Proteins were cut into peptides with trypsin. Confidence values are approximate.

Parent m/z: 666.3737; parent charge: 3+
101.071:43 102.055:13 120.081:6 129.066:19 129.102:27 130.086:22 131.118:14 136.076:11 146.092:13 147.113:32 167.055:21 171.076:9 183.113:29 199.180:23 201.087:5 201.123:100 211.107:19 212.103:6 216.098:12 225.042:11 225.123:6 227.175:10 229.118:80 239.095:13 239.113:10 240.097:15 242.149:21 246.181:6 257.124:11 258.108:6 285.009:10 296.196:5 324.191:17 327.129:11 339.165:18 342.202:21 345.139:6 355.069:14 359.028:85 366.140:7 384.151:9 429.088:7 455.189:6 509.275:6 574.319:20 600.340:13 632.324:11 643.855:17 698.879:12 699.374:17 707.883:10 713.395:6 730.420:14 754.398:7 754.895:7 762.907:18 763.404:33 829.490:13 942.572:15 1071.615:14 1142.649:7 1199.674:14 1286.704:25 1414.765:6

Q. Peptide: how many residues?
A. 19 residues.

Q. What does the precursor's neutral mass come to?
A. It is 1996.099 Da, since (m/z − 1.00728) × 3 gives that value.

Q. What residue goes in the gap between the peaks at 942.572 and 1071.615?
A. The gap equals 129.043 and corresponds to glutamate (E), which has a residue mass of 129.043.

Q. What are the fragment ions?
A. a2 201.123; b2 229.118; imm. Q 101.071; y15-NH3^2 763.404; y1 147.113; y1-H2O 129.102; y13 1286.704; int. LL-CO 199.180; y1-NH3 130.086; int. LQ 242.149; b3 342.202; y6 574.319; int. GA 129.066; b2-H2O 211.107; y15-H2O^2 762.907; y14-NH3^2 699.374; y13^2 643.855; b3-H2O 324.191; int. GAE-H2O 240.097; y9 942.572; y12 1199.674; y7 730.420; y10 1071.615; y8 829.490; y12^2 600.340; a1 102.055; int. QS 216.098; y14-H2O^2 698.879; int. QQ 257.124; y14^2 707.883; int. LL 227.175; y11 1142.649; int. GAE 258.108; y14 1414.765; y2 246.181; y7-NH3 713.395; int. SGAE 345.139; int. AE 201.087

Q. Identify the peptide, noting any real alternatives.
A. EVLLQQSGAELVRPGSSVK - 99%

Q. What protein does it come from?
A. Ig-like domain-containing protein (A0ABK0LAC7), residues 1 to 19.

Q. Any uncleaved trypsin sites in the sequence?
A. There are none.